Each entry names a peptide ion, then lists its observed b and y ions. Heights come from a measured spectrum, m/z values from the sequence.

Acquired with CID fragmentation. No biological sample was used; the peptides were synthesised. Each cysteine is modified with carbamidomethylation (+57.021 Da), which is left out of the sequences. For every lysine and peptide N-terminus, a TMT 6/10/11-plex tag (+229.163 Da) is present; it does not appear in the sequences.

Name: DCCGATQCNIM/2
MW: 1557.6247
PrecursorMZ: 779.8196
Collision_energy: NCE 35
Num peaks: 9
537.216 33 y(4)
665.275 50 y(5)
722.280 33 b(4)
766.322 50 y(6)
793.317 100 b(5)
894.365 67 b(6)
1022.423 100 b(7)
1182.454 17 b(8)
1296.497 33 b(9)

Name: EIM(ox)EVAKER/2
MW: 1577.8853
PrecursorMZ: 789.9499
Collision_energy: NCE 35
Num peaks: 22
304.162 9 y(2)
359.213 79 b(1)
366.732 2 y(4)++
416.266 11 y(5)++
472.297 54 b(2)
480.787 2 y(6)++
554.305 4 y(7)++
610.847 51 y(8)++
619.332 12 b(3)
638.373 7 b(7)++
661.419 26 y(3)
702.894 47 b(8)++
732.457 49 y(4)
748.375 86 b(4)
831.525 100 y(5)
847.443 19 b(5)
918.480 9 b(6)
960.568 37 y(6)
1107.603 30 y(7)
1220.687 32 y(8)
1275.738 7 b(7)
1404.781 53 b(8)

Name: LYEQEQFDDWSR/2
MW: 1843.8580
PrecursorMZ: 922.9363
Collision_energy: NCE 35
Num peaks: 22
343.254 18 b(1)
413.180 5 y(6)++
448.230 95 y(3)
506.318 20 b(2)
563.257 72 y(4)
635.360 42 b(3)
678.284 9 y(5)
751.813 1 y(11)++
763.419 28 b(4)
825.353 14 y(6)
892.461 48 b(5)
953.411 20 y(7)
1020.520 27 b(6)
1082.454 14 y(8)
1167.588 14 b(7)
1210.512 22 y(9)
1282.615 83 b(8)
1339.555 18 y(10)
1397.642 100 b(9)
1502.618 35 y(11)
1583.722 5 b(10)
1670.754 7 b(11)

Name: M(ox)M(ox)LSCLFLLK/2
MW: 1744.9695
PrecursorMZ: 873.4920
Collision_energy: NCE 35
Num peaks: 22
376.276 100 y(1)
377.206 20 b(1)
489.360 62 y(2)
511.817 1 y(6)++
524.241 9 b(2)
555.333 2 y(7)++
602.444 48 y(3)
611.875 2 y(8)++
637.325 15 b(3)
685.393 5 y(9)++
724.357 15 b(4)
749.512 43 y(4)
862.596 20 y(5)
884.388 5 b(5)
997.472 23 b(6)
1022.627 28 y(6)
1109.659 53 y(7)
1144.540 19 b(7)
1222.743 23 y(8)
1257.624 30 b(8)
1369.778 20 y(9)
1370.708 41 b(9)

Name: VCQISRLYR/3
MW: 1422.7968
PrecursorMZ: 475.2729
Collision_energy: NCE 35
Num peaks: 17
175.119 27 y(1)
304.187 5 y(4)++
329.239 25 b(1)
338.182 18 y(2)
347.703 5 y(5)++
404.245 5 y(6)++
451.266 38 y(3)
468.275 5 y(7)++
487.276 52 b(6)++
489.269 45 b(2)
543.818 27 b(7)++
548.290 40 y(8)++
617.328 92 b(3)
625.350 100 b(8)++
694.399 5 y(5)
730.412 15 b(4)
817.444 5 b(5)

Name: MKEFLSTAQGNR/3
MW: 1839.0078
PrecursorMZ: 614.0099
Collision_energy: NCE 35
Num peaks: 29
175.119 2 y(1)
346.183 10 y(3)
359.738 13 b(2)++
361.211 10 b(1)
423.725 7 y(8)++
424.259 100 b(3)++
474.242 7 y(4)
497.793 83 b(4)++
545.279 21 y(5)
554.335 85 b(5)++
561.781 6 y(10)++
597.852 44 b(6)++
646.327 17 y(6)
648.375 41 b(7)++
683.894 41 b(8)++
718.469 4 b(2)
733.359 72 y(7)
740.409 37 y(11)++
747.923 58 b(9)++
776.434 27 b(10)++
833.455 64 b(11)++
846.443 38 y(8)
847.511 16 b(3)
993.511 28 y(9)
994.580 15 b(4)
1107.664 7 b(5)
1122.554 8 y(10)
1194.696 1 b(6)
1366.781 1 b(8)